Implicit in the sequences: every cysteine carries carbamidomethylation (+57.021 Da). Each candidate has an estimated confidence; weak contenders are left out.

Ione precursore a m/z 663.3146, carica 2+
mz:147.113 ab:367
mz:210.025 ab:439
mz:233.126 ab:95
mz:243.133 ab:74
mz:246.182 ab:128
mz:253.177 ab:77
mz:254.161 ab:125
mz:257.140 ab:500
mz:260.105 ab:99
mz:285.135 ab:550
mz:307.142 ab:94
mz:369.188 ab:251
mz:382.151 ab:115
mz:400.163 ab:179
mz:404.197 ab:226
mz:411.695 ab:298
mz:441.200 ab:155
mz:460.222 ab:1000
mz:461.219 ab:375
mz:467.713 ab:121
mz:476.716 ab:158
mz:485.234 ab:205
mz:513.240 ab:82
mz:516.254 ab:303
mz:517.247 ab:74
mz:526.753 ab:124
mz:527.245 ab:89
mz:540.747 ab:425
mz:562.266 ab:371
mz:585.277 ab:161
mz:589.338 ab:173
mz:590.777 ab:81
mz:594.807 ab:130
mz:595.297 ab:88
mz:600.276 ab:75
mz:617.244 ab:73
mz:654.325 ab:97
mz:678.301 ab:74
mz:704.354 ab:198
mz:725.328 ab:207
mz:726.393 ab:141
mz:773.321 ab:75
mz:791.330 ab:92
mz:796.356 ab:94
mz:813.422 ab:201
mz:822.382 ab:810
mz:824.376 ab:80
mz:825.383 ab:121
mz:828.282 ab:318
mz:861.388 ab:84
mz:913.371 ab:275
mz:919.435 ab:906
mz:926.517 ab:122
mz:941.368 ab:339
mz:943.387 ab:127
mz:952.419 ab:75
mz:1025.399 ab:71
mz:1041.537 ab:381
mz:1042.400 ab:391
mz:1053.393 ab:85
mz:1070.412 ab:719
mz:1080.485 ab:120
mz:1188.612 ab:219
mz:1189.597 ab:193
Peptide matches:
  VCQIFWEESK (medium)
Neutral mass: 1324.615 Da
Assignments: y1+ 147.113; y5+ 678.301; y6+ 825.383; b2+ 260.105; y7-NH3++ 461.219

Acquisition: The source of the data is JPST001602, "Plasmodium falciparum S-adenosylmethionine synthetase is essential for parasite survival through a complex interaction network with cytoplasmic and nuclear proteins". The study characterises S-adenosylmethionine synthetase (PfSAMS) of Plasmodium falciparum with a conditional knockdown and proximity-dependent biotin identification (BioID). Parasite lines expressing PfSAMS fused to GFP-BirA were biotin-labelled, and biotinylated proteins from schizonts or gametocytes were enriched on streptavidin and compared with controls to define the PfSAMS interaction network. Recorded for this sample: organism: Plasmodium falciparum; strain: NF54; extract: streptavidin pull-down of biotinylated proteins; method: nanoLC-MS/MS Orbitrap Exploris 480 DDA positive mode. Protease used: trypsin. Fragmentation: HCD.